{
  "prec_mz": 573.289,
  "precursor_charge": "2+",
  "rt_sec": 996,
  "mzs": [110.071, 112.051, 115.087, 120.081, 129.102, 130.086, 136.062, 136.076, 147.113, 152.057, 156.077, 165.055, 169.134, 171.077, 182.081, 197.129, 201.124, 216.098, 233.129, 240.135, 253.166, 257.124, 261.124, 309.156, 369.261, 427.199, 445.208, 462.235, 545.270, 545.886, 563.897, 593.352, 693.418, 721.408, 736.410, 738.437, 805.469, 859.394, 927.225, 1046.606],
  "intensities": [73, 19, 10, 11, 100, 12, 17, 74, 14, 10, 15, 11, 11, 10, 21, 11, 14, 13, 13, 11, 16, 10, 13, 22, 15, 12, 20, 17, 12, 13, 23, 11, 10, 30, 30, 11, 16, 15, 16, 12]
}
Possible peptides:
  VLRHSQQDY [0.99]
Formula: C49H76N16O16
Calculated mass: 1144.5625 Da
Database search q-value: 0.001
Precursor neutral mass: 1144.563 Da
Order taken from the database: V1-R3, H4-S5, Q7-D8
Assignments: y1 (182.081), b3 (369.261), b5 (593.352), b6 (721.408), a6 (693.418), imm. H (110.071), imm. Y (136.076)

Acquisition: The sample originates from Homo sapiens. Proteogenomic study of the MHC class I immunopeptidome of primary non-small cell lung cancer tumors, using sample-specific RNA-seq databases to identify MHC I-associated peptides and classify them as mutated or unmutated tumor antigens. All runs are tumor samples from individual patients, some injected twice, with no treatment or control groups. Experimental condition: material: lung tumor tissue; clinical group: non-small cell lung carcinoma; extract: MHC class I immunoprecipitation (W6/32), eluted peptides. These peptides were analyzed without prior protease digestion. Instrument used: orbitrap.